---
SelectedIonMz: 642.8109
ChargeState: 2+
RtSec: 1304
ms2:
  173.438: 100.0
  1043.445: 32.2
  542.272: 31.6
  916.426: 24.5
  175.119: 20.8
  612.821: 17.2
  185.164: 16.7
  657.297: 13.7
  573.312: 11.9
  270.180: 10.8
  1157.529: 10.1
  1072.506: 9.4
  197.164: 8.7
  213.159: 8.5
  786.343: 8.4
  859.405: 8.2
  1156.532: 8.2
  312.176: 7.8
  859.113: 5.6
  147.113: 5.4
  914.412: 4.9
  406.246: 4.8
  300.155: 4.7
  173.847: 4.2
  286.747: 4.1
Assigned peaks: {"175.119": "y1", "542.272": "y4", "657.297": "y5", "786.343": "y6", "914.412": "y7", "1043.445": "y8", "1156.532": "y9", "1157.529": "y9 iso1"}
ID: KIEQEDGYFR (90%)
Modifications: none; Precursor mass error: -5.7 ppm; Explained intensity: 34%; Cleavages seen: 7 of 9; Residues whose order the peaks leave open: G7-F9

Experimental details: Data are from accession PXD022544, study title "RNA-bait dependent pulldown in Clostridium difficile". Sampled organism(s): Clostridioides difficile 630. RNA-binding proteins of Clostridium difficile strain 630 were captured from cell lysate with biotinylated bait RNAs on streptavidin beads and identified by mass spectrometry. Bait RNAs coupled to adaptor-biotin streptavidin Dynabeads M-270; lysate applied, washed, eluted with LDS sample buffer; LC-MS/MS on Orbitrap Fusion. Recorded for this sample: strain: 630; material: cell lysate; extract: RNA-bait pull-down eluate (streptavidin beads). The sample was digested using trypsin. Mass spectrometer: Orbitrap Fusion. Fragmentation method: HCD.